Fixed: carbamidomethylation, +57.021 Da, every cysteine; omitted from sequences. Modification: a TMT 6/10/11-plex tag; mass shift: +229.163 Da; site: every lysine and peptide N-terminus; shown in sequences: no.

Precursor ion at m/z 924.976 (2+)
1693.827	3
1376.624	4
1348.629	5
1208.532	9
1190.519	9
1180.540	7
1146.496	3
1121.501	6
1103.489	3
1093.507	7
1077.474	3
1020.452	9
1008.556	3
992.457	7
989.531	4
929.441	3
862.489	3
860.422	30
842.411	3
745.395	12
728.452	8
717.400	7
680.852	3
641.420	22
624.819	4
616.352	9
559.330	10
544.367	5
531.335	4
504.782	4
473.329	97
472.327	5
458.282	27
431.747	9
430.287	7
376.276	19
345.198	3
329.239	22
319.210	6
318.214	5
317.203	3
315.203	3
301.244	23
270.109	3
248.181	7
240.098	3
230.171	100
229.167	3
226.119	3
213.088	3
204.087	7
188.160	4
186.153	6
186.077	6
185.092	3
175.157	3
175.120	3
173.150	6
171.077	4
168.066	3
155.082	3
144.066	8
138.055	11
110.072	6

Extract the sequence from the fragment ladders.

With a charge of 2+, the precursor at m/z 924.976 amounts to 1847.937 Da as a neutral molecule.

The y ladder begins at 19.018 (water plus a proton) and is read from the C-terminus:
y1 376.276: +357.258 = K(+229.16)
y2 473.329: +97.053 = P
y3 544.367: +71.038 = A
y4 641.420: +97.053 = P
y5 728.452: +87.032 = S
y7 989.531: +261.079 = possibly C(+57.02) + T, or M(+15.99) + N (order not shown)
The last y ion falls 859.41 short of MH+, which corresponds to an unresolved gap

b-ion series, N-terminus onward, starting at 1.007 (a proton):
b1 329.239: +328.232 = V with the terminal +229.16
b2 458.282: +129.043 = E
b3 559.330: +101.048 = T
b4 616.352: +57.022 = G
b5 745.395: +129.043 = E
b6 860.422: +115.027 = maybe D
b7 1020.452: +160.030 = C(+57.02)
b8 1121.501: +101.049 = T
b9 1208.532: +87.031 = S
b11 1376.624: +168.092 = possibly A + P (order not shown)
Difference between MH+ less water and the last b ion: 454.31 = possibly K(+229.16) + P (order not shown)

Result: VETGE[115.027 Da]CTSPAPK, incomplete where a mass is shown.

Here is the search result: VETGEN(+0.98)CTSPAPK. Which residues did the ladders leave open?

N(+0.98) weighs 115.027, for the gap of 115.027.
Calculated mass 1847.934 Da; observed 1847.937 Da.

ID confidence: 0.99
Ion assignments: 185.092 is int(SP); 230.171 is cleaved tag; 301.244 is a1; 329.239 is b1; 376.276 is y1; 430.287 is a2; 458.282 is b2; 473.329 is y2; 531.335 is a3; 544.367 is y3; 559.330 is b3; 616.352 is b4; 641.420 is y4; 717.400 is a5; 728.452 is y5; 745.395 is b5; 842.411 is b6-H2O; 860.422 is b6; 989.531 is y7; 992.457 is a7; 1020.452 is b7; 1093.507 is a8; 1103.489 is b8-H2O; 1121.501 is b8; 1180.540 is a9; 1190.519 is b9-H2O; 1208.532 is b9; 1348.629 is a11; 1376.624 is b11